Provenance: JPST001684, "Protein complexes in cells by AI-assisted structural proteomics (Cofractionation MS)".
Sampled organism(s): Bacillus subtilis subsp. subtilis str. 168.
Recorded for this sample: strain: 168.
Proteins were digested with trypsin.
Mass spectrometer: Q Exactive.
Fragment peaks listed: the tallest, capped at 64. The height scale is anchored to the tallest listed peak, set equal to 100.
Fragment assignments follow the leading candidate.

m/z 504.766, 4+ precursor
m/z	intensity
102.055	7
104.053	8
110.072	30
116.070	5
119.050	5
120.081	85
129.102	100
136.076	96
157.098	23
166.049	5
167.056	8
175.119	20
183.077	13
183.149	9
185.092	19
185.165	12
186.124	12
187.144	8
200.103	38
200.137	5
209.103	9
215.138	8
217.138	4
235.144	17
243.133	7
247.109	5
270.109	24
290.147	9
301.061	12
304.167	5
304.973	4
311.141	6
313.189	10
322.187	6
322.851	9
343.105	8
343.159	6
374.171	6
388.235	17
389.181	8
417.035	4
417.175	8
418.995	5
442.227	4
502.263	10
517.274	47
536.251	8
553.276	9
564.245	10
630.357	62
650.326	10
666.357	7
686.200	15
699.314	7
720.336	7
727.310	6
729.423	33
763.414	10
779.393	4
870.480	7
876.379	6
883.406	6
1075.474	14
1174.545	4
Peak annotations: 175.119 y1 +R, 388.235 y3 +NV, 517.274 y4 +E, 630.357 y5 +L, 729.423 y6 +V, 200.103 b2 +AQ, 313.189 b3 +I, 1075.474 b10, 1174.545 b11 +V, 183.077 b2-17, 343.159 int ENV, 102.055 E immonium, 104.053 M immonium
Best hit: AQISEMKDGDVLVLENVR 99%
Modifications: none; Theoretical neutral mass: 2015.0357 Da; Share of listed intensity explained: 28%; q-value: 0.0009; Organism: Bacillus subtilis; Measured neutral mass: 2015.035 Da